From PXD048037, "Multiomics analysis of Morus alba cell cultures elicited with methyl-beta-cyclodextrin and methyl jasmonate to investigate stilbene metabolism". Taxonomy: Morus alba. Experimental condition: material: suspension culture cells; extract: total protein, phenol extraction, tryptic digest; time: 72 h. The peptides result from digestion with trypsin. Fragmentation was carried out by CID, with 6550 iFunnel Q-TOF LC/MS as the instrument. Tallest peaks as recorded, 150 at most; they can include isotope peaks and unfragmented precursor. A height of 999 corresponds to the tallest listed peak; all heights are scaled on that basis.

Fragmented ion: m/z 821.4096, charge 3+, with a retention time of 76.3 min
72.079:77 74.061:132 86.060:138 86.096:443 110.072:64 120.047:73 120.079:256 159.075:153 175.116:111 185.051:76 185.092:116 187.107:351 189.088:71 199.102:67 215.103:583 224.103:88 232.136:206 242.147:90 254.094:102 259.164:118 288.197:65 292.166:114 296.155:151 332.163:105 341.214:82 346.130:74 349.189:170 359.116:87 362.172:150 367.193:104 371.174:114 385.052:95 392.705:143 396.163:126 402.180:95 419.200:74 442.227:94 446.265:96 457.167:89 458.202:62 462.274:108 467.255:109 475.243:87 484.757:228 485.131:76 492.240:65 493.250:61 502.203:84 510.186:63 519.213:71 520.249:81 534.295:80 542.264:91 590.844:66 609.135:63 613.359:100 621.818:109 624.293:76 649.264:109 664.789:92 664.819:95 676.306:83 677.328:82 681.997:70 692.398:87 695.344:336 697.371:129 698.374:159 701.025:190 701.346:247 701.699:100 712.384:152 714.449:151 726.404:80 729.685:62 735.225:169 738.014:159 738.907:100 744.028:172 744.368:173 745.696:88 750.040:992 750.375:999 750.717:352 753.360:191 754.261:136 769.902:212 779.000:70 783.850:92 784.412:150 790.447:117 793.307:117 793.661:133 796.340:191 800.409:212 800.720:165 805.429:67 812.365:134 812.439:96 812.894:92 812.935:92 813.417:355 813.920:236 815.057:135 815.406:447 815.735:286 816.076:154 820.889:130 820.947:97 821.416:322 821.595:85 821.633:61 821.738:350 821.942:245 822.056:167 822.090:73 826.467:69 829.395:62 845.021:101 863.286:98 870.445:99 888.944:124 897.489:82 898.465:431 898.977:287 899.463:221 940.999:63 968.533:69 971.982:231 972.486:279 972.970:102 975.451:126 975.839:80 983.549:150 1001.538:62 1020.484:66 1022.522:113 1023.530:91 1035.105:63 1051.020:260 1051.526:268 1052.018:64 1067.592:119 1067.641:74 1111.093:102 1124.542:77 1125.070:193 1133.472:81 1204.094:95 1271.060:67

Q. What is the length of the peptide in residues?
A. Residue count: 24.

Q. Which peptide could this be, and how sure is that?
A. DVFGTM[Oxidation]GLSDQDIVALSGGHTLGR
ID confidence: 99%

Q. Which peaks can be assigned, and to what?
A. 750.375 y22+++ isotope, 750.040 y22+++, 215.103 b2, 815.406 precursor-H2O+++, 86.096 imm. L/I, 898.465 y18++, 813.417 y16++, 750.717 y22+++ 2nd isotope, 187.107 a2, 815.735 precursor-H2O+++ isotope, 972.486 y19++ isotope, 1051.526 y21++ isotope, 1051.020 y21++, 120.079 imm. F, 813.920 y16++ isotope, 971.982 y19++, 484.757 y10++, 769.902 y15++, 232.136 y2, 349.189 y7++, 816.076 precursor-H2O+++ 2nd isotope, 712.384 y14++, 362.172 b3, 784.412 y8, 392.705 y8++, 74.061 imm. T, 697.371 y7, 1067.592 y11, 292.166 y5++, 1022.522 y20++, 175.116 y1, 649.264 b6-H2O, 446.265 y4, 359.116 internal DQD, 897.489 y9, 520.249 b5, 534.295 y11++, 1124.542 y22++, 72.079 imm. V, 968.533 y10, 590.844 y12++, 492.240 a5, 110.072 imm. H